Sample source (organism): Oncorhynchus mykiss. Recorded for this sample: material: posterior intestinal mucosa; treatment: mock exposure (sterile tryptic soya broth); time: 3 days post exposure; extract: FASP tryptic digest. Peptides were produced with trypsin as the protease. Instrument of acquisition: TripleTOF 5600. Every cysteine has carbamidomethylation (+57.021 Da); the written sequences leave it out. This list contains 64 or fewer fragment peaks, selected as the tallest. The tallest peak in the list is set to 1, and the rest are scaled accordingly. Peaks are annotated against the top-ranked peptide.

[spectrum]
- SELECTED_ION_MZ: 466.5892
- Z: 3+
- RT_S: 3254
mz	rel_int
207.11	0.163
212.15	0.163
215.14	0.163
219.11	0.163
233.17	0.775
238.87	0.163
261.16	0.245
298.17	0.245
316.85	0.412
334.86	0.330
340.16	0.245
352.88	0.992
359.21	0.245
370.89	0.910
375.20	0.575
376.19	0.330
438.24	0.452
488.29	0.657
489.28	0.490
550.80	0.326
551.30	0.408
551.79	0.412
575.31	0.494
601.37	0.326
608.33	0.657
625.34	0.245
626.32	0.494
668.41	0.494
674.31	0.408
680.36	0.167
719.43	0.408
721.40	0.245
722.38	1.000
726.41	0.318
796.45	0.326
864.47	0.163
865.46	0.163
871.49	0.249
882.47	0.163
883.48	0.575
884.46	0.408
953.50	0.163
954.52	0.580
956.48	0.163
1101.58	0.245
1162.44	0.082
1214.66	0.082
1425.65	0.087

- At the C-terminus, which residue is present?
  K (lysine).

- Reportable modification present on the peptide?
  Modifications to report: none.

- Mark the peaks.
  488.29: y5+, 375.20: y4+, 626.32: b13++, 550.80: y11++, 261.16: y2+, 298.17: b3+, 625.34: y6+, 721.40: y7-NH3+, 864.47: y9-H2O+, 865.46: y9-NH3+, 882.47: y9+, 953.50: y10+

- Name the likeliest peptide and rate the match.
  1. SPLFASGLHLGGNK (confidence 0.99)

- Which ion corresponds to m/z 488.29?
  m/z 488.29 is identified as y5+, representing the last 5 residues (LGGNK), charge 1+.

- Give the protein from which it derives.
  Profilin (PROF1, C1BHQ1), residues 59 to 72.